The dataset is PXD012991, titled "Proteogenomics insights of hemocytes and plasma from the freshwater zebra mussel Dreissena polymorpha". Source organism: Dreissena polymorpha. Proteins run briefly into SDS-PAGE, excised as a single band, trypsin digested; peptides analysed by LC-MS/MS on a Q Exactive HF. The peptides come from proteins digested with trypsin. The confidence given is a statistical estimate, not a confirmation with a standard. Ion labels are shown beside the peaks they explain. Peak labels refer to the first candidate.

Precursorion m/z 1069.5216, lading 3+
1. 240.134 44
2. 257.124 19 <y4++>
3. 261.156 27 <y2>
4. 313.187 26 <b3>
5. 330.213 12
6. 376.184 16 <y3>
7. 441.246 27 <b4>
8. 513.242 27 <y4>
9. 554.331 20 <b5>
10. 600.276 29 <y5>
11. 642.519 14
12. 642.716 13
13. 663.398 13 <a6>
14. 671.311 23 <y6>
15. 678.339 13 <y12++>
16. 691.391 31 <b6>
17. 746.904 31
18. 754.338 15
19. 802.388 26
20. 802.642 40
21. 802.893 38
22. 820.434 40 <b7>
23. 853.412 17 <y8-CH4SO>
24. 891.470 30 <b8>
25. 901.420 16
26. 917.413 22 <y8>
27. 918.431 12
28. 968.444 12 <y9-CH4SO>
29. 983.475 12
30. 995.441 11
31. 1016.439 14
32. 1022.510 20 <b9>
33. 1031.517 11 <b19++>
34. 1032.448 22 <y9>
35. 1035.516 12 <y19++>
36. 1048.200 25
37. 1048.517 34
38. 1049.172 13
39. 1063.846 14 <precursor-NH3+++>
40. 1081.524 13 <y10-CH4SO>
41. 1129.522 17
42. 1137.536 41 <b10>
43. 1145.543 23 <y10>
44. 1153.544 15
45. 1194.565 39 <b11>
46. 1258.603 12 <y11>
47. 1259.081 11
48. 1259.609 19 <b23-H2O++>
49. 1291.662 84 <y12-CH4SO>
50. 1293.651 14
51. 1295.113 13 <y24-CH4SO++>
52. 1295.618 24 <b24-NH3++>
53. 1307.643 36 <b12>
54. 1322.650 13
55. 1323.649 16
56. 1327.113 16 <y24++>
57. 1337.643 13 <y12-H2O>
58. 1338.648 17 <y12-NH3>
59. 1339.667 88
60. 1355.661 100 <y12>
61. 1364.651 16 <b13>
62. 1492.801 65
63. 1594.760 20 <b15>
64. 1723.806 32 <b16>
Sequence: LAQQLHEAMDGLGTEEKPIIDVM[+15.9949]ASHDNK (firm)
Modifications: oxidation on M23
Theoretical neutral mass: 3205.5384 Da
Precursor error: +1.4 ppm
Intensity explained: 62%